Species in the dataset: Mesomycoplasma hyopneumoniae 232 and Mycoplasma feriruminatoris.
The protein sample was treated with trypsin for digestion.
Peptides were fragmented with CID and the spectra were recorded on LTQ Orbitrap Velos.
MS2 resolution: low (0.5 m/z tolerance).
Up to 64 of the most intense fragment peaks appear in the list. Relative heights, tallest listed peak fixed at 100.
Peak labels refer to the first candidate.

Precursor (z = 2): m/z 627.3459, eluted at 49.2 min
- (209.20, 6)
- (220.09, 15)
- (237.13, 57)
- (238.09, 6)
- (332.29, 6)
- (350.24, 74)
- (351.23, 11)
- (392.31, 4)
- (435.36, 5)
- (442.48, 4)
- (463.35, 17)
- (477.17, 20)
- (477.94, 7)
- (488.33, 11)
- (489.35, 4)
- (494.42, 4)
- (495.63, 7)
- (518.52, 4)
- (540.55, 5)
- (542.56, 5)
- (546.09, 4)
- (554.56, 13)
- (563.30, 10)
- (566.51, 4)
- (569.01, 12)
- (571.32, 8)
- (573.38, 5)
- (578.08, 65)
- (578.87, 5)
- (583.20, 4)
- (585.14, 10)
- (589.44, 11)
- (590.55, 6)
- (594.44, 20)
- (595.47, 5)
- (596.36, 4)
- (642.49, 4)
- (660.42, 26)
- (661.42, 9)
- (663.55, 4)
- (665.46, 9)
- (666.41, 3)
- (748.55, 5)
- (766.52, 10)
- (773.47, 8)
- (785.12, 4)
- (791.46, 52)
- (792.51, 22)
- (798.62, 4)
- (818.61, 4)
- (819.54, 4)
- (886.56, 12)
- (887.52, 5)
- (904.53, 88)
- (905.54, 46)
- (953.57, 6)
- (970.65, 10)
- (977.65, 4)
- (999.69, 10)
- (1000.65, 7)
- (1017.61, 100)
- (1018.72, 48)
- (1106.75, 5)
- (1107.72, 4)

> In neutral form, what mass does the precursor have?
The neutral mass is 1252.677 Da, from (m/z − 1.00728) × 2.

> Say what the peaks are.
y4 at 488.33 | y5 +T at 589.44 | y6 +A at 660.42 | y7 +M at 791.46 | y8 +I at 904.53 | y9 +I at 1017.61 | y10 2+ +H at 578.08 | b2 +VH at 237.13 | b3 +I at 350.24 | b4 +I at 463.35 | b5 +M at 594.44 | b6 +A at 665.46 | b7 +T at 766.52 | b9 +GF at 970.65 | b10 2+ +H at 554.56 | y5-H2O at 571.32 | y6-H2O at 642.49 | y7-H2O at 773.47 | y8-H2O at 886.56 | y9-H2O at 999.69 | y10-H2O 2+ at 569.01 | b3-H2O at 332.29 | b7-H2O at 748.55 | a2 at 209.20 | a4 at 435.36 | a5 at 566.51 | b3 iso1 at 351.23 | y4 iso1 at 489.35 | b5 iso1 at 595.47 | y6 iso1 at 661.42 | b6 iso1 at 666.41 | y7 iso1 at 792.51 | y8 iso1 at 905.54 | y9 iso1 at 1018.72

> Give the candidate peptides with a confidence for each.
VHIIMATGFHK
Chance of being right: 0.99
Could also be: none found

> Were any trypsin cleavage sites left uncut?
No missed sites.